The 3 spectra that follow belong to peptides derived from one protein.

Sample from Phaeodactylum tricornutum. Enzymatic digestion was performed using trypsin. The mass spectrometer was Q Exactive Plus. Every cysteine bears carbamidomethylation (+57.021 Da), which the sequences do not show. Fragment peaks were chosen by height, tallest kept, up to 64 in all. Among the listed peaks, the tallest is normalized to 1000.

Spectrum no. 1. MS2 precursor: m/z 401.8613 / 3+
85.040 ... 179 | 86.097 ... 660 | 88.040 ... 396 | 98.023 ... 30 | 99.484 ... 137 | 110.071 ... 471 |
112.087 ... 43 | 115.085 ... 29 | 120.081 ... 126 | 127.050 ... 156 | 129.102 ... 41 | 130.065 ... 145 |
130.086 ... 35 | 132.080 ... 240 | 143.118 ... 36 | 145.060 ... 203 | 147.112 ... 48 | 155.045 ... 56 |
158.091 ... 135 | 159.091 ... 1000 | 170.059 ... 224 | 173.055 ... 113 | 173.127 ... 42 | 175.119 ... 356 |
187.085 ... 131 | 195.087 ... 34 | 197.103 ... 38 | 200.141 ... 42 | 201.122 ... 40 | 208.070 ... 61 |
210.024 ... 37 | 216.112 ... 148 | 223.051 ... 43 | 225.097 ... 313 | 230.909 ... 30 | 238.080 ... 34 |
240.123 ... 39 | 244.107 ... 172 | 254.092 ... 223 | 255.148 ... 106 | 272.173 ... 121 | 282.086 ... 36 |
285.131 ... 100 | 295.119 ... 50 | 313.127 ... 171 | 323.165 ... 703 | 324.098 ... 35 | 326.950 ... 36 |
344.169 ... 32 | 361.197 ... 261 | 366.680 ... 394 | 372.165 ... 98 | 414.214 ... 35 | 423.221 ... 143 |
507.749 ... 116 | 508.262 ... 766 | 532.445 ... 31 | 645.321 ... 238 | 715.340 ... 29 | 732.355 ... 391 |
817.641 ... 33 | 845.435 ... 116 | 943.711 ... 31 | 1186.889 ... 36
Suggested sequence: DGWLSHFWR (very strong)
Peak annotations: Imm-L/I = 86.10 | a1+ = 88.04 | Imm-H = 110.07 | Imm-R-NH3 = 112.09 | Imm-F = 120.08 | a2+ = 145.06 | b2-H2O+ = 155.05 | y1-NH3+ = 158.09 | Imm-W = 159.09 | b2+ = 173.06 | internal LS-CO = 173.13 | y1+ = 175.12 | internal SH-CO = 197.10 | internal LS = 201.12 | internal GW-CO = 216.11 | internal SH = 225.10 | internal GW = 244.11 | internal HF = 285.13 | y4++ = 323.17 | y2-NH3+ = 344.17 | y2+ = 361.20 | y5++ = 366.68 | internal SHF = 372.17 | y6-H2O++ = 414.21 | y6++ = 423.22 | y7-NH3++ = 507.75 | y3+ = 508.26 | y4+ = 645.32 | y5+ = 732.36 | y6+ = 845.44

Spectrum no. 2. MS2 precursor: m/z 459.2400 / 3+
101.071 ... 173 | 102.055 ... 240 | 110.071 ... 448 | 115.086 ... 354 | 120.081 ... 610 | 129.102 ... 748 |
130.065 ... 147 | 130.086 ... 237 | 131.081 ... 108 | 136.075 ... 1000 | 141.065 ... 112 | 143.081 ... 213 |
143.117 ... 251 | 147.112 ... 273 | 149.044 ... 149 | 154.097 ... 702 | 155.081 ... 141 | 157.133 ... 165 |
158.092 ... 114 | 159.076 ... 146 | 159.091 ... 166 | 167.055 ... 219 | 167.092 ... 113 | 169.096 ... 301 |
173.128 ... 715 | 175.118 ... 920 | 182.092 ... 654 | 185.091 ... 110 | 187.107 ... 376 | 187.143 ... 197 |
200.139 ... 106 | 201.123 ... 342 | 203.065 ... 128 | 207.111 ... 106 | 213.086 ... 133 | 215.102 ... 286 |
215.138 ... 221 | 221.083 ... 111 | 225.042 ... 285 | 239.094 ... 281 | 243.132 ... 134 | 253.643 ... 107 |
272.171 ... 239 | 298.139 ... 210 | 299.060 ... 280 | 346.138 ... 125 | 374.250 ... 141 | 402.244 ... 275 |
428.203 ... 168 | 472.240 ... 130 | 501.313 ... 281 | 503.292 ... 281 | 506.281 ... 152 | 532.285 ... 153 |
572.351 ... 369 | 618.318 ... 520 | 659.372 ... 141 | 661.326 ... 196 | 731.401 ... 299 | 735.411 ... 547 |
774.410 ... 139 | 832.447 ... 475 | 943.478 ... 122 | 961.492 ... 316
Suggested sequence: VDSLETIDEAKR (very strong)
Peak annotations: Imm-E = 102.06 | y1-NH3+ = 158.09 | y1+ = 175.12 | a2+ = 187.11 | b2+ = 215.10 | y3+ = 374.25 | y8-H2O++ = 472.24 | y4+ = 503.29 | y5+ = 618.32 | y6+ = 731.40 | y7+ = 832.45 | y8-H2O+ = 943.48 | y8+ = 961.49

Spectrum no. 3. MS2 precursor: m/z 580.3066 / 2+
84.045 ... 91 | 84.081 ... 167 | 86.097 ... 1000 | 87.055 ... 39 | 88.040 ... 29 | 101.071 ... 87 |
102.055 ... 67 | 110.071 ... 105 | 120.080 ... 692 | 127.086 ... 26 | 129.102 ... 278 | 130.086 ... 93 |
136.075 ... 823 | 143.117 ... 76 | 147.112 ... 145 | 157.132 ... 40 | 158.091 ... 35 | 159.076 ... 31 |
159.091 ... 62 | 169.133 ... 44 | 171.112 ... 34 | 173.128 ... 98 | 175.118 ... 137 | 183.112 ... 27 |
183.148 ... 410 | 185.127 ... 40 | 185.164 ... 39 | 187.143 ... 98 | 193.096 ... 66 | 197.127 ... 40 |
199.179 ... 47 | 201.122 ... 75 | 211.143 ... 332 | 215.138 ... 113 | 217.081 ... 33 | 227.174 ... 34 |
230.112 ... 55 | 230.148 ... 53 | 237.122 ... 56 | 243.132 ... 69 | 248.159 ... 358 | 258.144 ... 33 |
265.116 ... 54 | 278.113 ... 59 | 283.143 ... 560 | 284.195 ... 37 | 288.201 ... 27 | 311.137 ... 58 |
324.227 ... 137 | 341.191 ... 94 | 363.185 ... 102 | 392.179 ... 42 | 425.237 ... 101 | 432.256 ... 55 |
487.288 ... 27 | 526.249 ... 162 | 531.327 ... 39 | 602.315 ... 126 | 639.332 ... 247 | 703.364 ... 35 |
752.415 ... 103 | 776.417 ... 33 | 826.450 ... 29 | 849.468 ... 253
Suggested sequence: YFPIIYDTK (very strong)
Peak annotations: Imm-K-NH3 = 84.08 | Imm-L/I = 86.10 | Imm-D = 88.04 | Imm-F = 120.08 | y1-H2O+ = 129.10 | y1-NH3+ = 130.09 | Imm-Y = 136.08 | y1+ = 147.11 | internal PI-CO = 183.15 | internal II-CO = 199.18 | internal PI = 211.14 | internal DT = 217.08 | internal II = 227.17 | y2-H2O+ = 230.15 | y2+ = 248.16 | a2+ = 283.14 | b2+ = 311.14 | internal PII = 324.23 | y3+ = 363.19 | internal IYD = 392.18 | y7++ = 425.24 | internal PIIY = 487.29 | y4+ = 526.25 | internal PIIYD = 602.32 | y5+ = 639.33 | internal PIIYDT = 703.36 | y6+ = 752.42 | y7+ = 849.47

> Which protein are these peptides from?
Uncharacterized protein (PHATRDRAFT_48338, B7G6S7).

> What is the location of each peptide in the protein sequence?
YFPIIYDTK (379-387), VDSLETIDEAKR (616-627), DGWLSHFWR (628-636).

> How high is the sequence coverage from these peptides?
5% coverage, from 30 of 663 residues.